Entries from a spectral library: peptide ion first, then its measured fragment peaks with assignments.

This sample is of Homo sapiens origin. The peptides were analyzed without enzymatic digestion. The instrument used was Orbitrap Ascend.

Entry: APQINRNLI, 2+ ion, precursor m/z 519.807
120.081 = 14
132.102 = 15 "y1"
133.086 = 70
136.076 = 76
149.045 = 33
165.055 = 16
177.112 = 25
182.081 = 31
184.074 = 15
193.097 = 21
199.181 = 23
215.139 = 13
217.082 = 13
219.134 = 19
229.155 = 15
239.103 = 31
265.118 = 33
281.051 = 100
293.114 = 16
299.062 = 28
415.037 = 18
503.307 = 92
515.330 = 20 "y4"
582.290 = 13
629.376 = 19 "y5"
696.369 = 14
720.332 = 15
742.457 = 32 "y6"
743.406 = 13
745.422 = 76
811.392 = 27
821.440 = 13
831.067 = 41
870.517 = 38 "y7"
879.516 = 23 "a8"
907.513 = 14 "b8"
950.540 = 15 "y8-17"
967.567 = 73 "y8"
1037.589 = 53
1037.669 = 37
How sure: secure, 99%

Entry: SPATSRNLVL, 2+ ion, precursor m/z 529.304
120.081 = 23
129.103 = 8
132.102 = 12 "y1"
136.076 = 12
157.097 = 16 "a2"
182.082 = 9
185.092 = 8 "b2"
201.124 = 6
207.113 = 19
215.139 = 8
219.149 = 7
229.156 = 11
231.171 = 9 "y2"
233.150 = 6
233.166 = 10
243.134 = 7
249.124 = 6
256.129 = 8 "b3"
269.113 = 9
329.119 = 6
357.681 = 7 "b7(2+)"
406.703 = 9
420.242 = 6
479.297 = 6
485.787 = 6 "y9(2+)"
520.793 = 6 "p-17(2+)"
538.456 = 6
594.326 = 6
701.430 = 13 "y6"
714.357 = 14 "b7"
799.443 = 59 "a8"
802.479 = 24 "y7"
809.420 = 8 "b8-18"
824.395 = 6
827.437 = 100 "b8"
828.427 = 15
873.516 = 33 "y8"
898.511 = 25 "a9"
926.512 = 31 "b9"
1056.658 = 87
How sure: secure, 99%